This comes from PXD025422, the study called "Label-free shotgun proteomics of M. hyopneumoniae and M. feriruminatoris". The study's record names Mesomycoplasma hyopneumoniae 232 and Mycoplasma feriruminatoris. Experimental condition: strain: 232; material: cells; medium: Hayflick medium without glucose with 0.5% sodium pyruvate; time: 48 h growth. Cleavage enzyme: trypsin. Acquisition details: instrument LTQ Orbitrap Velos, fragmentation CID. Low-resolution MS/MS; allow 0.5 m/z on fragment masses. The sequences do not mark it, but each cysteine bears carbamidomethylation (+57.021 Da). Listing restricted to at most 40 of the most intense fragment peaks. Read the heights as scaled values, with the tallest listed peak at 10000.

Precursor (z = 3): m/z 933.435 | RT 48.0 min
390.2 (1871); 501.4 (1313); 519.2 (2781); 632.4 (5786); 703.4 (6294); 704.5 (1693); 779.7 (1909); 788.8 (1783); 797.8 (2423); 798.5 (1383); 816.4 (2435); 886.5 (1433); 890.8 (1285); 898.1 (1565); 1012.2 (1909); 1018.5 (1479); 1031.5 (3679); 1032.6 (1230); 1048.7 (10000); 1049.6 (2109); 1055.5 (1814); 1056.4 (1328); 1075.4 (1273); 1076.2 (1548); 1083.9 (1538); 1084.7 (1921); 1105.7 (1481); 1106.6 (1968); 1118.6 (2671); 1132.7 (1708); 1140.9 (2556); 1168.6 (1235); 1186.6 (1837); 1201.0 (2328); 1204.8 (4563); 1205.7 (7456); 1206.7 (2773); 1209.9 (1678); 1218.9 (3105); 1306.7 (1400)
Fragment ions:
390.2 → y_3
519.2 → y_4
632.4 → y_5
703.4 → y_6
816.4 → y_7
1031.5 → y_9
1118.6 → y_10
1205.7 → y_11
1306.7 → y_12
1012.2 → y_19(2+)
1055.5 → y_20(2+)
1218.9 → y_23(2+)
1018.5 → b_10
1048.7 → b_21(2+)
1083.9 → b_22(2+)
1140.9 → b_23(2+)
886.5 → b_9-H2O
1186.6 → b_12-H2O
797.8 → y_15(2+) or b_16(2+)
1204.8 → b_24(2+) or b_12
704.5 → y_6 iso1
1032.6 → y_9 iso1
1206.7 → y_11 iso1
Sequences that fit:
1. STSSPQTSQNSVSNSTSSTNLALENEK: 0.99
Calculated monoisotopic mass: 2797.2850 Da
Cleavages seen: 13 of 26
Protein: Uncharacterized protein (mhp275, Q601C7)
Position in protein: 62-88
Species: Mesomycoplasma hyopneumoniae
Specificity: one end was not made by the enzyme